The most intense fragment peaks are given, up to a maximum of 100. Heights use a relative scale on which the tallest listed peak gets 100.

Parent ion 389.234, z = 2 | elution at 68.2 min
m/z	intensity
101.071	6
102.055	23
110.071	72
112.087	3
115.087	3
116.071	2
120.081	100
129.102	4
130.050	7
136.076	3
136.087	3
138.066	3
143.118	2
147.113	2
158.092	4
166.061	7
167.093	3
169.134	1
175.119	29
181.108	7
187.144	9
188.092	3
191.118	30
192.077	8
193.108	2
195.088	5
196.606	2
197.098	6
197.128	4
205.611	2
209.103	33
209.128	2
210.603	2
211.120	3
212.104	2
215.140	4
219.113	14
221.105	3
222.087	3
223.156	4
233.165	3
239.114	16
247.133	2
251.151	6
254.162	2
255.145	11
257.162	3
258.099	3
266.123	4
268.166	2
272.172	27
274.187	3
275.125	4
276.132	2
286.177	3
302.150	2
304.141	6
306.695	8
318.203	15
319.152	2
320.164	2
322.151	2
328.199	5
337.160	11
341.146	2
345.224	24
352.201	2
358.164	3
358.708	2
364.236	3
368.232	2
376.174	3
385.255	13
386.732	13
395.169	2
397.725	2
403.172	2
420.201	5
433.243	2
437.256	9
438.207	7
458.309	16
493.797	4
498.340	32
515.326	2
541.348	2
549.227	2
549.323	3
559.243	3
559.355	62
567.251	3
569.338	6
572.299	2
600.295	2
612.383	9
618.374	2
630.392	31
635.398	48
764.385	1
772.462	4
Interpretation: FATIAVR
Certainty: 99%
Formula: C36H60N10O9 | Intensity explained: 39% | Bonds covered: 6 of 6 | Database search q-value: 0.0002
Fragment ions:
imm R-NH3 112.09
imm F 120.08
y1-NH3 158.09
y1 175.12
a2 191.12
b2 219.11
y2-NH3 257.16
int. ATI-H2O 268.17
y2 274.19
int. ATI 286.18
b3-H2O 302.15
y6-H2O++ 306.70
b3 320.16
y3-NH3 328.20
y3 345.22
b4 433.24
y4 458.31
y5-H2O 541.35
y5 559.36
y6-H2O 612.38
y6 630.39
Probable co-eluting peptide: AHQTELTHHLLPR [z=4] - b2 209.10, y2 272.17, b3 337.16, y3 385.26, b4 438.21, y4 498.34, b5 567.25, y5 635.40, y6 772.46

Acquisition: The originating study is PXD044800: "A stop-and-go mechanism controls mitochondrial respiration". Sample species: Saccharomyces cerevisiae. Sample conditions: material: mitochondria. Digestion enzyme: trypsin. Data were collected on Orbitrap Exploris 480.